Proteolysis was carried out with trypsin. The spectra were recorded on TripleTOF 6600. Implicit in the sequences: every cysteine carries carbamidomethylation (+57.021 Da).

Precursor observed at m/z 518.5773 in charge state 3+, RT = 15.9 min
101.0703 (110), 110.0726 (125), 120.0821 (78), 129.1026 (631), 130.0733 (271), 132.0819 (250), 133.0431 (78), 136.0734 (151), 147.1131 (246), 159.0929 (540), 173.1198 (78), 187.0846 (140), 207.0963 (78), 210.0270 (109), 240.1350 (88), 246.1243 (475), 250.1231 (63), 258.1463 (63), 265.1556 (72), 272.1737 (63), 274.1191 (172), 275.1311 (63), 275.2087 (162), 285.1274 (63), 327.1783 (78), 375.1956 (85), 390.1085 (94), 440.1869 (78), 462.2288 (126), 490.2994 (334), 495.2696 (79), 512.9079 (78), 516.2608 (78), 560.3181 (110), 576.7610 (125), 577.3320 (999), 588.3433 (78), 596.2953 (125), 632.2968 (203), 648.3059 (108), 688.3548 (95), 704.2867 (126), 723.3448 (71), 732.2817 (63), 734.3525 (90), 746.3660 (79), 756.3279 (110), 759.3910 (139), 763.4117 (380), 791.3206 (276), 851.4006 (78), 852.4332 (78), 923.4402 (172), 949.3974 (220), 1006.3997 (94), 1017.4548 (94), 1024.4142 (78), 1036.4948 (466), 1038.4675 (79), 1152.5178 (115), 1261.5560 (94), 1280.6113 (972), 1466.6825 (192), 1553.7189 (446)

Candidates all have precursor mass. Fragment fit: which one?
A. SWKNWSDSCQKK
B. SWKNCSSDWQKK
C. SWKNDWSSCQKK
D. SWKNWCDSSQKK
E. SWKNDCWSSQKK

Final answer: E, SWKNDCWSSQKK.

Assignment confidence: 0.99
Fragment matches: 101.0703 -> imm Q, 129.1026 -> y1-H2O, 133.0431 -> imm C(cam), 147.1131 -> y1, 159.0929 -> imm W, 246.1243 -> a2, 250.1231 -> b4-NH3^2, 274.1191 -> b2, 275.2087 -> y2, 390.1085 -> NDC internal, 462.2288 -> y7^2, 490.2994 -> y4, 512.9079 -> p-NH3^3, 516.2608 -> b4, 576.7610 -> y9^2, 577.3320 -> y5, 632.2968 -> y10-NH3^2, 763.4117 -> y6, 791.3206 -> b6, 923.4402 -> y7, 1038.4675 -> y8, 1152.5178 -> y9, 1280.6113 -> y10, 1466.6825 -> y11, 1553.7189 -> p